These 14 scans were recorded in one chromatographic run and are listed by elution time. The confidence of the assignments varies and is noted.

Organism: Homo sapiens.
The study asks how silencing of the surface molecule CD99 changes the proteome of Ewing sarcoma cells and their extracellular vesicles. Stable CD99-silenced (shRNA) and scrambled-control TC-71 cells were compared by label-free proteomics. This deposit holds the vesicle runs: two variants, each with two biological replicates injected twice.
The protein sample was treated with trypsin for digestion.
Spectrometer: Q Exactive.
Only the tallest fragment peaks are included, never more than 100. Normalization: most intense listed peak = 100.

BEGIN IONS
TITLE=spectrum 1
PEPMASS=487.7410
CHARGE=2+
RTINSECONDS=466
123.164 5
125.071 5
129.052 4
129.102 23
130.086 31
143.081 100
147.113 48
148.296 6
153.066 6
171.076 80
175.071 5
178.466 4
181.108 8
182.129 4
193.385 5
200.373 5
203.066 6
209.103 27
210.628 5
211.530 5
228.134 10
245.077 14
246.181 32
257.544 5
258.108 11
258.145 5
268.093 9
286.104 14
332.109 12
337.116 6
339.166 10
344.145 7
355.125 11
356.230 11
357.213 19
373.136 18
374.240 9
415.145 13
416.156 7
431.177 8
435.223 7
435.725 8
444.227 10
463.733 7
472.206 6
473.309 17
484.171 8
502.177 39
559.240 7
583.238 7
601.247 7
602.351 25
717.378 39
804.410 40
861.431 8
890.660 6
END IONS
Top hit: [Delta:H(2)C(2)]-SGSDEVQVK
Confidence: 0.90
Intensity explained: 77% | Order taken from the database: none
Fragment ions:
129.102	y1-H2O
130.086	y1-NH3
143.081	a2
147.113	y1
153.066	b2-H2O
171.076	b2
175.071	int(SD-CO)
203.066	int(SD)
228.134	int(VQ)
245.077	int(DE)
246.181	y2
258.108	b3
332.109	int(SDE)
344.145	int(DEV)
355.125	b4-H2O
356.230	y3-H2O
357.213	y3-NH3
373.136	b4
374.240	y3
431.177	int(SDEV)
472.206	int(DEVQ)
473.309	y4
484.171	b5-H2O
502.177	b5
583.238	b6-H2O
601.247	b6
602.351	y5
717.378	y6
804.410	y7
861.431	y8

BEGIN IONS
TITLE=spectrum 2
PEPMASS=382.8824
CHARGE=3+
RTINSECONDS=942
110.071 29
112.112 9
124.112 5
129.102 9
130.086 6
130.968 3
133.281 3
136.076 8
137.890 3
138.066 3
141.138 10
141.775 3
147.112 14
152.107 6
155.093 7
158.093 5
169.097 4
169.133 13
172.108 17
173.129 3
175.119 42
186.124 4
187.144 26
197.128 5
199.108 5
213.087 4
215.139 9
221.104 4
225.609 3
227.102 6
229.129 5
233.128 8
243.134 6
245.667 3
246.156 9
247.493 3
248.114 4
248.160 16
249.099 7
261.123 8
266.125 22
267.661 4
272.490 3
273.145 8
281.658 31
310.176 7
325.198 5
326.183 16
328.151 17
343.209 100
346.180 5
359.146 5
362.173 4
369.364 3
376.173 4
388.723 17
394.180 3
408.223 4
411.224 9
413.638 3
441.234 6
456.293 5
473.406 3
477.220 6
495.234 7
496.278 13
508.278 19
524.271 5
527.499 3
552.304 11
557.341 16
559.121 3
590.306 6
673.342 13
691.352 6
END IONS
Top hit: HQQT[Dehydrated]ITIPAR
Confidence: 0.75
Fragment ions:
110.071	H immonium
158.093	y1-NH3
169.097	int(PA)
169.133	int(T[Dehydrated]I-CO)
172.108	y3^2
175.119	y1
187.144	int(IT-CO)
197.128	int(T[Dehydrated]I)
215.139	int(IT)
229.129	y2-NH3
246.156	y2
248.114	b2-H2O
249.099	b2-NH3
266.125	b2
325.198	y3-H2O
326.183	y3-NH3
343.209	y3
346.180	b6^2
376.173	b3-H2O
394.180	b3
456.293	y4
477.220	b4
557.341	y5
590.306	b5
673.342	b6-H2O
691.352	b6

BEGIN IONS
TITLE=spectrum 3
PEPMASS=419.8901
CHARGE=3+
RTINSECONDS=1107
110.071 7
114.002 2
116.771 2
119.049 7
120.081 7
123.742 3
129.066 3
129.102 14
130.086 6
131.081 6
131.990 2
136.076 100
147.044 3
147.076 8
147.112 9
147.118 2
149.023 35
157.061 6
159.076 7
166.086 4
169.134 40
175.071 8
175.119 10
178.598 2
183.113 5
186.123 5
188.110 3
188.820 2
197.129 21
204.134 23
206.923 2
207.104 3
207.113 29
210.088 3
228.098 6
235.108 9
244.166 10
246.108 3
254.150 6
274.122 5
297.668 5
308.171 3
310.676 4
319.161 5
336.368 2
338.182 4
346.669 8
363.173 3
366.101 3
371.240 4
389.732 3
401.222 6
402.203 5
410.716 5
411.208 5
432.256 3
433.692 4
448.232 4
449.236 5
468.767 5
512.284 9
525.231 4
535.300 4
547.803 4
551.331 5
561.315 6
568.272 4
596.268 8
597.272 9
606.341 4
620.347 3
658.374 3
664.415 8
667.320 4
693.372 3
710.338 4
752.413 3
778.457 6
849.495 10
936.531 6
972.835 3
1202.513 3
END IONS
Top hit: YASSANLH[Carbamidomethyl]LPK
Confidence: 0.75
Fragment ions:
110.071	H immonium
129.102	y1-H2O
130.086	y1-NH3
136.076	Y immonium
147.112	y1
207.113	a2
228.098	int(ASS-H2O)
235.108	b2
244.166	y2
246.108	int(ASS)
389.732	y6^2
468.767	y8^2
512.284	y9^2
535.300	int(NLH[Carbamidomethyl]L)
547.803	y10^2
551.331	y4
664.415	y5
778.457	y6
849.495	y7
936.531	y8

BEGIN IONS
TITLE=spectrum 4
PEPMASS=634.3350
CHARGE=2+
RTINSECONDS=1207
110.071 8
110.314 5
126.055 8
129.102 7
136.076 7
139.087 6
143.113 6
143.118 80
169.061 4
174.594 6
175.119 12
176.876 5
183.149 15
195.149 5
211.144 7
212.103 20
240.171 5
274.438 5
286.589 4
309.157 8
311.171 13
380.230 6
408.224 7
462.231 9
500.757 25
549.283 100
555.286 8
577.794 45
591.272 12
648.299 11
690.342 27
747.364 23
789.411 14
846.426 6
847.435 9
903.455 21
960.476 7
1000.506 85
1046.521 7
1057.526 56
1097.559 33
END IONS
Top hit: [Carbamidomethyl]-LPPNVVEESAR
Confidence: 0.75
Fragment ions:
143.118	a1
175.119	y1
212.103	int(PN)
240.171	a2
309.157	int(PPN)
311.171	int(PNV)
408.224	int(PPNV)
462.231	y4
500.757	y9^2
549.283	y10^2
591.272	y5
690.342	y6
789.411	y7
903.455	y8
1000.506	y9
1097.559	y10

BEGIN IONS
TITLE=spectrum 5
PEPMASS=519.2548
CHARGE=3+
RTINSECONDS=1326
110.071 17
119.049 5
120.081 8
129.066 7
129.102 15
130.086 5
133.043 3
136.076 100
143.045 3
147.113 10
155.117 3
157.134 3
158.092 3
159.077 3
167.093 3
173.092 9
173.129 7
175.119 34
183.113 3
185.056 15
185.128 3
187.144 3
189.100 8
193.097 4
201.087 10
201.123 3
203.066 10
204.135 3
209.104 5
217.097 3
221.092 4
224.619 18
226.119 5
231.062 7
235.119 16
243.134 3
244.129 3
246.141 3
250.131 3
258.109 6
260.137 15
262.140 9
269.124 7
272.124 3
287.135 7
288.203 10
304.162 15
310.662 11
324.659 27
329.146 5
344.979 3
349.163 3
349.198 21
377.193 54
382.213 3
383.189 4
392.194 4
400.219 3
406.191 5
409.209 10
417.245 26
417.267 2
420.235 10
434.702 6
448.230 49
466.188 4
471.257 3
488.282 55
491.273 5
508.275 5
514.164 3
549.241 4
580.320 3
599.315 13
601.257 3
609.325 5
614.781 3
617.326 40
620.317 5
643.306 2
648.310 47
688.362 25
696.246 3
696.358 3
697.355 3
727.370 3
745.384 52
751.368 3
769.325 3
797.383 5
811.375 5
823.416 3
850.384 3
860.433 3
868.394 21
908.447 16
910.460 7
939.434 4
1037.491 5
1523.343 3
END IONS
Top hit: [Delta:H(2)C(2)]-VGGHAAEYGAEALER
Confidence: 0.90
Intensity explained: 74% | Order taken from the database: V1-G2, G3-H4
Fragment ions:
110.071	H immonium
129.066	int(GA)
136.076	Y immonium
155.117	a2
157.134	int(AL-CO)
158.092	y1-NH3
173.092	int(AE-CO)
175.119	y1
183.113	b2
185.128	int(AL)
189.100	b4^2
193.097	int(YG-CO)
201.087	int(AE)
209.104	int(HA)
221.092	int(YG)
224.619	b5^2
243.134	int(LE)
258.109	int(GAE)
260.137	b6^2
272.124	int(AAE)
287.135	y2-NH3
304.162	y2
324.659	b7^2
329.146	int(GAEA)
349.198	a4
377.193	b4
400.219	y3-NH3
406.191	b8^2
417.245	y3
420.235	a5
434.702	b9^2
448.230	b5
471.257	y4-NH3
488.282	y4
599.315	y5-H2O
617.326	y5
620.317	a7
648.310	b7
688.362	y6
727.370	y7-H2O
745.384	y7
811.375	b8
850.384	b9-H2O
868.394	b9
908.447	y8
939.434	b10
1037.491	y9

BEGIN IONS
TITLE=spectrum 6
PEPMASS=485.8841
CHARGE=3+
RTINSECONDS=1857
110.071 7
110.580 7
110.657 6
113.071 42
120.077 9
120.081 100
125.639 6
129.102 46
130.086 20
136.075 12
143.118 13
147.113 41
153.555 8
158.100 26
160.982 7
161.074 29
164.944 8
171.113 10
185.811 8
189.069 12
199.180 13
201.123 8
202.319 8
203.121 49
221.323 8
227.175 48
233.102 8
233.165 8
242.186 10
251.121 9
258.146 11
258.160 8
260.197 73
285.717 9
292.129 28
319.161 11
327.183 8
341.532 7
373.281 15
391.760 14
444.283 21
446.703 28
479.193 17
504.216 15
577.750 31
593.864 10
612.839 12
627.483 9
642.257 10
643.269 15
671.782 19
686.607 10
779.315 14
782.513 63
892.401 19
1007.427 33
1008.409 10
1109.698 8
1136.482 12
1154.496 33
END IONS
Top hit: LGMFDLHYC[Carbamidomethyl]D[Carbamidomethyl]K
Confidence: 0.90
Intensity explained: 44% | Order taken from the database: none
Fragment ions:
110.071	H immonium
120.081	F immonium
129.102	y1-H2O
130.086	y1-NH3
136.075	Y immonium
143.118	a2
147.113	y1
171.113	b2
319.161	y2
446.703	y6^2
479.193	y3
504.216	y7^2
577.750	y8^2
642.257	y4
643.269	y9^2
671.782	y10^2
779.315	y5
892.401	y6
1007.427	y7
1136.482	y8-H2O
1154.496	y8

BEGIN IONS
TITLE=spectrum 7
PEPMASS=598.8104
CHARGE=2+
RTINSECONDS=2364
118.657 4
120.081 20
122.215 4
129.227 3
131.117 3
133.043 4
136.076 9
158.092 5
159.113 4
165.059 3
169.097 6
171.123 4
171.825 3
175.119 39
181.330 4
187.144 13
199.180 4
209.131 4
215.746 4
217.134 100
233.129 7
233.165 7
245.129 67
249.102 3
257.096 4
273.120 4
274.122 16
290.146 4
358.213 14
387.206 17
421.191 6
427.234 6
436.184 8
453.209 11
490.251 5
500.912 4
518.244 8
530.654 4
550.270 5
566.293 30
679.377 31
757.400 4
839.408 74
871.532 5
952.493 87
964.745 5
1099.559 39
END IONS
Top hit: PFLC[Carbamidomethyl]ILYDR
Confidence: 0.99
Intensity explained: 84% | Order taken from the database: none
Fragment ions:
120.081	F immonium
133.043	C(cam) immonium
136.076	Y immonium
158.092	y1-NH3
175.119	y1
217.134	a2
245.129	b2
273.120	y2-NH3
274.122	int(LC[Carbamidomethyl])
290.146	y2
358.213	b3
387.206	int(LC[Carbamidomethyl]I)
421.191	int(FLC[Carbamidomethyl])
436.184	y3-NH3
453.209	y3
490.251	a4
518.244	b4
550.270	int(C[Carbamidomethyl]ILY)
566.293	y4
679.377	y5
839.408	y6
952.493	y7
1099.559	y8

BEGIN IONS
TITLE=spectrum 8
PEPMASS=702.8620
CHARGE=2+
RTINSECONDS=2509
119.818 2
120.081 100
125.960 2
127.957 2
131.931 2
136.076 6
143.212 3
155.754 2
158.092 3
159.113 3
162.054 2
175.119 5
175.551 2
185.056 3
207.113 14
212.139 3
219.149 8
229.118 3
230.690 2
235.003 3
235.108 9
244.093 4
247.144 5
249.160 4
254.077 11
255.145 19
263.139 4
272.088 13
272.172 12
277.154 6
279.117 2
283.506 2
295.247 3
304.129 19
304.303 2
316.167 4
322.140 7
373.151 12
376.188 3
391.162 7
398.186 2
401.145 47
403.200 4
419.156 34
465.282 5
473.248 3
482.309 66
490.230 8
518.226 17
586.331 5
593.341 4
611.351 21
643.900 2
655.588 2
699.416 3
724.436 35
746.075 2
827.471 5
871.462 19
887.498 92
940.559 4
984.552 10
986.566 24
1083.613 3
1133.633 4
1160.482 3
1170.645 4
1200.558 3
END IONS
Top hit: SN[Ammonia-loss]SFVYLEPLPR
Confidence: 0.70
Fragment ions:
120.081	F immonium
136.076	Y immonium
158.092	y1-NH3
175.119	y1
185.056	b2
207.113	int(SF-CO)
219.149	int(FV-CO)
235.108	int(SF)
244.093	a3
247.144	int(FV)
249.160	int(YL-CO)
254.077	b3-H2O
255.145	y2-NH3
263.139	int(VY)
272.088	b3
272.172	y2
277.154	int(YL)
391.162	a4
401.145	b4-H2O
419.156	b4
465.282	y4-NH3
482.309	y4
490.230	a5
518.226	b5
593.341	y5-H2O
611.351	y5
724.436	y6
887.498	y7
986.566	y8
1133.633	y9

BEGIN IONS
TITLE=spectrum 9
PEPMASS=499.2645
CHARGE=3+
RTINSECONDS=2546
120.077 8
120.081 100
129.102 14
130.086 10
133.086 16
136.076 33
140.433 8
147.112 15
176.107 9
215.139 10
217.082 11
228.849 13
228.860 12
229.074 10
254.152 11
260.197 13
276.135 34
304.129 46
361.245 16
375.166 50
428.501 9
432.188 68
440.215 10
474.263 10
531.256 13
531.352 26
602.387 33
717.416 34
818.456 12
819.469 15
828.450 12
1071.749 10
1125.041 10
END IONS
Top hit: [Delta:H(2)C(2)]-NYAGVFTDAGLTLK
Confidence: 0.90
Intensity explained: 78% | Order taken from the database: N1-Y2, G10-L11
Fragment ions:
120.081	F immonium
129.102	y1-H2O
130.086	y1-NH3
136.076	Y immonium
147.112	y1
215.139	int(LT)
217.082	int(TD)
260.197	y2
276.135	a2
304.129	b2
361.245	y3
375.166	b3
432.188	b4
474.263	y9-H2O^2
531.256	b5
531.352	y5
602.387	y6
717.416	y7
818.456	y8

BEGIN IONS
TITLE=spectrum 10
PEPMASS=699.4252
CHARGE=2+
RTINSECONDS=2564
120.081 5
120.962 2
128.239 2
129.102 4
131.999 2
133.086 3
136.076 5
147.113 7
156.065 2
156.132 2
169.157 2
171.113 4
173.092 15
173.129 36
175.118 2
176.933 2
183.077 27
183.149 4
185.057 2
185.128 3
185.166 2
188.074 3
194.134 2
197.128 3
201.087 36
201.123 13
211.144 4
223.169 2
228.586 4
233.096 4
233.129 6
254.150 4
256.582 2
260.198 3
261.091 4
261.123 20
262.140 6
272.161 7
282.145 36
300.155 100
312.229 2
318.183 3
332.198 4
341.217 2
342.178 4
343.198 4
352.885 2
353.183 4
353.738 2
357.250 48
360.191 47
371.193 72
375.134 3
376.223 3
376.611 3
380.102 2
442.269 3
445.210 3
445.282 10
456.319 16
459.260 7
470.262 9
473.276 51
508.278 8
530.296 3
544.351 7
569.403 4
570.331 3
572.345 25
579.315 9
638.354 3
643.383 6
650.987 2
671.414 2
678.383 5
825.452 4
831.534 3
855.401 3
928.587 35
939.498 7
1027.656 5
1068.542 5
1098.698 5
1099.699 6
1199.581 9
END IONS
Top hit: [Delta:H(2)C(2)]-SSVAVPYVIVPLK
Confidence: 0.85
Intensity explained: 73% | Order taken from the database: S1-S2, Y7-V8
Fragment ions:
129.102	y1-H2O
136.076	Y immonium
147.113	y1
171.113	int(VA)
173.092	a2
183.077	b2-H2O
183.149	int(PL-CO)
197.128	int(VP)
201.087	b2
211.144	int(PL)
233.129	int(PY-CO)
260.198	y2
261.123	int(PY)
272.161	a3
282.145	b3-H2O
300.155	b3
312.229	int(VIV)
343.198	a4
353.183	b4-H2O
357.250	y3
360.191	int(VPY)
371.193	b4
376.223	int(YVI)
442.269	a5
456.319	y4
459.260	int(VPYV)
470.262	b5
473.276	int(PYVI)
569.403	y5
572.345	int(PYVIV)
831.534	y7
928.587	y8
1027.656	y9
1098.698	y10

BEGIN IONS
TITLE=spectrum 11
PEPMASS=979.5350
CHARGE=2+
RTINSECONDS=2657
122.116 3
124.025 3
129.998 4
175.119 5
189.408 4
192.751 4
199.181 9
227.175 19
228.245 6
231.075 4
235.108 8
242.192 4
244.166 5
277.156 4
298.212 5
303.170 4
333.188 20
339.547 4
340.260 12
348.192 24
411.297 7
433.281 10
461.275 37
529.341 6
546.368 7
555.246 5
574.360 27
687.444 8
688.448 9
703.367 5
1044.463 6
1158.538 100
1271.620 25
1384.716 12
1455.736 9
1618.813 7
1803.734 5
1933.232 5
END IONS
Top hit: LLIYAILPD[Carbamidomethyl]GEVVGDSAR
Confidence: 0.40
Also possible: LLIYAILPDGE[Carbamidomethyl]VVGDSAR - 0.30
Same sequence; the site is what is uncertain.
Fragment ions for the leading candidate:
175.119	y1
199.181	a2
227.175	b2
235.108	int(YA)
277.156	int(IY)
298.212	int(AIL)
333.188	y3
340.260	b3
348.192	int(IYA)
461.275	int(LIYA)
546.368	a5
574.360	b5
687.444	b6
703.367	y7
1044.463	y10-NH3
1158.538	y11
1271.620	y12
1384.716	y13
1455.736	y14
1618.813	y15

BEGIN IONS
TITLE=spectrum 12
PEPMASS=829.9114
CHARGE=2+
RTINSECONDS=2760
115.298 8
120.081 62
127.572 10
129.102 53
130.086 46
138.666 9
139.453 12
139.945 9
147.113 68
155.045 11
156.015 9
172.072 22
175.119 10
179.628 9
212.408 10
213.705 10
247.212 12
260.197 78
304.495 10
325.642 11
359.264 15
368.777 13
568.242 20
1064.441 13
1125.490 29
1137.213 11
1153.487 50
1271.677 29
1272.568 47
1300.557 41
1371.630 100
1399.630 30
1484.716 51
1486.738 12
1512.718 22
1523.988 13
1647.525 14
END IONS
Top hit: GNSEGNTWLTAFVLK + a sodium ion in place of a proton (+21.982 Da) (site open)
Confidence: 0.40
Fragment ions:
120.081	F immonium
129.102	y1-H2O
130.086	y1-NH3
147.113	y1
155.045	b2-NH3
172.072	b2
260.197	y2
359.264	y3
1064.441	b10-H2O
1125.490	a11
1153.487	b11
1272.568	a12
1300.557	b12
1371.630	a13
1399.630	b13
1484.716	a14
1512.718	b14

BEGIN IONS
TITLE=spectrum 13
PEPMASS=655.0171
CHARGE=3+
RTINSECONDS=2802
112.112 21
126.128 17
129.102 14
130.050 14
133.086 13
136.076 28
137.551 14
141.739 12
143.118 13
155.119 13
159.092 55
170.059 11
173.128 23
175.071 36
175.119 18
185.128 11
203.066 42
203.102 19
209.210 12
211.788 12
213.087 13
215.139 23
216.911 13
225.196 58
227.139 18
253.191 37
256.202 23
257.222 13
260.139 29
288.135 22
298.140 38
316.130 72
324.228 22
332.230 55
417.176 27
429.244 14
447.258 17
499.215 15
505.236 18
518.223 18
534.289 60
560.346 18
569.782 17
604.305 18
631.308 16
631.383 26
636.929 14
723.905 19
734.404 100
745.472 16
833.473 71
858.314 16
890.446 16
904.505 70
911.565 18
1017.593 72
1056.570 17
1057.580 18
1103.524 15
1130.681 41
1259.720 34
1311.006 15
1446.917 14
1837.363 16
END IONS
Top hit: DSITTWEILAVSLSDK[Carbamidomethyl]K
Confidence: 0.70
Fragment ions:
129.102	y1-H2O
159.092	W immonium
175.071	a2
185.128	int(LA)
203.066	b2
203.102	int(TT)
215.139	int(IT)
260.139	int(TW-CO)
288.135	int(TW)
298.140	b3-H2O
316.130	int(WE)
332.230	y2
417.176	int(TWE)
429.244	y3-H2O
447.258	y3
518.223	int(TTWE)
534.289	y4
734.404	y6
833.473	y7
904.505	y8
1017.593	y9
1130.681	y10
1259.720	y11

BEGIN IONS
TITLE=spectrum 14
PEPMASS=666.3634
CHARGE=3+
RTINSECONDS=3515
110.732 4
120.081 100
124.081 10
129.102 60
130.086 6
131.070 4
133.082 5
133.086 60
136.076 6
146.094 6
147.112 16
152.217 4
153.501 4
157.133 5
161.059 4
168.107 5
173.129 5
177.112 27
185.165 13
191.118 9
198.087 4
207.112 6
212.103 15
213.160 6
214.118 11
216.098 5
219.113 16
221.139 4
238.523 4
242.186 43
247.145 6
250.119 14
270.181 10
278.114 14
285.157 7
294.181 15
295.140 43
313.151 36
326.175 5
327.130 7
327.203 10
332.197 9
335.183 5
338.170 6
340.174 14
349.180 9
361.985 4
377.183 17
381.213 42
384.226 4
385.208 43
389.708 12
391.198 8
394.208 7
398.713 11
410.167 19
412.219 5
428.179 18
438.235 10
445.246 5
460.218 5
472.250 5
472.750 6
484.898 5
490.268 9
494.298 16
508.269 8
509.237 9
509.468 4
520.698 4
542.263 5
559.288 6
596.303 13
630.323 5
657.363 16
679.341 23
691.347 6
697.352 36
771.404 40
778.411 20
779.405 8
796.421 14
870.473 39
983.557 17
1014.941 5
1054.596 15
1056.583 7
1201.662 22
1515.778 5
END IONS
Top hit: [Carbamidomethyl]-VLDPNTVFALVNYISFK
Confidence: 0.65
Also possible: VLD[Carbamidomethyl]PNTVFALVNYISFK - 0.05
Same sequence; the site is what is uncertain.
Fragment ions for the leading candidate:
120.081	F immonium
129.102	a1
130.086	y1-NH3
136.076	Y immonium
147.112	y1
185.165	int(LV-CO)
191.118	int(FA-CO)
198.087	int(NT-H2O)
212.103	int(PN)
213.160	int(LV)
214.118	int(VN)
216.098	int(NT)
219.113	int(FA)
242.186	a2
247.145	int(VF)
250.119	int(NY-CO)
270.181	b2
278.114	int(NY)
294.181	y2
295.140	int(PNT-H2O)
313.151	int(PNT)
327.130	int(DPN)
327.203	int(LVN)
332.197	int(FAL)
377.183	int(VNY)
381.213	y3
385.208	b3
391.198	int(NYI)
412.219	int(PNTV)
428.179	int(DPNT)
490.268	int(LVNY)
494.298	y4
559.288	int(PNTVF)
596.303	b5
630.323	int(PNTVFA)
657.363	y5
679.341	b6-H2O
697.352	b6
771.404	y6
778.411	b7-H2O
796.421	b7
870.473	y7
983.557	y8
1054.596	y9
1201.662	y10